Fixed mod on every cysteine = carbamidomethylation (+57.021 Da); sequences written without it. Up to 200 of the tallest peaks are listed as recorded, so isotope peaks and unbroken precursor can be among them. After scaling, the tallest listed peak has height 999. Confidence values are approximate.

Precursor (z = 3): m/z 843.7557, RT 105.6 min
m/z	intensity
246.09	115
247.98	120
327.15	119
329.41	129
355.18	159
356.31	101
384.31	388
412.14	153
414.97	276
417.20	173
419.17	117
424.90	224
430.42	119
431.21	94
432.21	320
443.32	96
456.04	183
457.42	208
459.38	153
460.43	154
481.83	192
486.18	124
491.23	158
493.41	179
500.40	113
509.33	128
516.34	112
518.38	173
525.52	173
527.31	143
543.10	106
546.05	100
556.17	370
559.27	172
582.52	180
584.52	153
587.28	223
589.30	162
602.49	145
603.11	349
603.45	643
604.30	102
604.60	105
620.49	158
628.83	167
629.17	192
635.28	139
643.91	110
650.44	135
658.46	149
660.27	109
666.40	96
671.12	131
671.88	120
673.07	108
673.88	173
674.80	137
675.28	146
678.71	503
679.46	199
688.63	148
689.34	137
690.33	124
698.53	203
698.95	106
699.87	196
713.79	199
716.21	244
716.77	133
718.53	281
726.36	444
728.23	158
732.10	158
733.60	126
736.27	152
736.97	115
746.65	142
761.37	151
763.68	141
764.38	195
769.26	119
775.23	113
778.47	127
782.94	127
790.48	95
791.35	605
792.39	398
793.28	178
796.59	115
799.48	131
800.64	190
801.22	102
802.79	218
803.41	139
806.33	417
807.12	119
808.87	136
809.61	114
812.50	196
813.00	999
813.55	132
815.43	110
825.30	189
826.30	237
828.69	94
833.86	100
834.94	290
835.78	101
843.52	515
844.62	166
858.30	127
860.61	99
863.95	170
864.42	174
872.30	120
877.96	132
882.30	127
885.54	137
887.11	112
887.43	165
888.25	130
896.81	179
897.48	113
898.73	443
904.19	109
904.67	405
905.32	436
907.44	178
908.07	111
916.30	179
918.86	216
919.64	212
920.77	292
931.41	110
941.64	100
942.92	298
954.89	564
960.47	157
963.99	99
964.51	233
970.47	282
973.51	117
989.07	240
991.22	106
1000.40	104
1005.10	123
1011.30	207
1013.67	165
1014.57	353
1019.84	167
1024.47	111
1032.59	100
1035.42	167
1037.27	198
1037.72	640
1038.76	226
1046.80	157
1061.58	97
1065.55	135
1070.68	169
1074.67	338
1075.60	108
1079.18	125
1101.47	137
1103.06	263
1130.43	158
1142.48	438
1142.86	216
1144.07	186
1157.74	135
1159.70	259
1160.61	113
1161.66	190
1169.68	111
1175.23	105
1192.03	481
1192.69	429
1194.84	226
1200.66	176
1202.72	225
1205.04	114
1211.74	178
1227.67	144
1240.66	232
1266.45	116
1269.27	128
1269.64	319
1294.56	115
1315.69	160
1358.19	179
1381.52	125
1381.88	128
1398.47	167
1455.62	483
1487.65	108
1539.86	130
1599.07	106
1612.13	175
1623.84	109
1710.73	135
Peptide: AAMMGITGMVAHNAVGVDSLFPIVQ
How sure: 0.90
Alternatives: n/a
PTMs: none | Monoisotopic mass: 2528.2590 Da | Bonds covered: 10 of 24 | Protein match: Uncharacterized protein (AB1Y20_023636, A0AB34JEX7) | Residues: 173-197 | Order not fixed by the main ion series: A1-M9, V10-A14, G16-V17, P22-I23
Ions assigned: {"246.09": "y_2 or a_3", "603.45": "y_5", "604.30": "y_5 M+1", "678.71": "b_14++", "803.41": "y_7", "806.33": "b_17++", "863.95": "b_18++", "864.42": "b_9", "898.73": "y_17++ or b_19-H2O++", "907.44": "b_19++", "963.99": "b_20++", "1037.72": "b_21++", "1074.67": "y_10", "1075.60": "y_10 M+1", "1142.48": "b_23++", "1192.03": "b_24++", "1455.62": "b_15"}

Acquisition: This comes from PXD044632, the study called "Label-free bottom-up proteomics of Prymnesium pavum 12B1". The origin of the sample is Prymnesium parvum. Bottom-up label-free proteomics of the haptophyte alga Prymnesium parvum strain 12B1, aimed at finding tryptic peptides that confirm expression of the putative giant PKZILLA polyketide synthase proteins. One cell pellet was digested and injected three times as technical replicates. The sample: strain: 12B1; material: lyophilized cell pellet; extract: tryptic peptides (urea/SDS lysate). The digest was prepared with trypsin. Spectra were acquired by CID fragmentation; the instrument was Orbitrap Fusion. The fragment scans are low resolution (about ±0.5 m/z).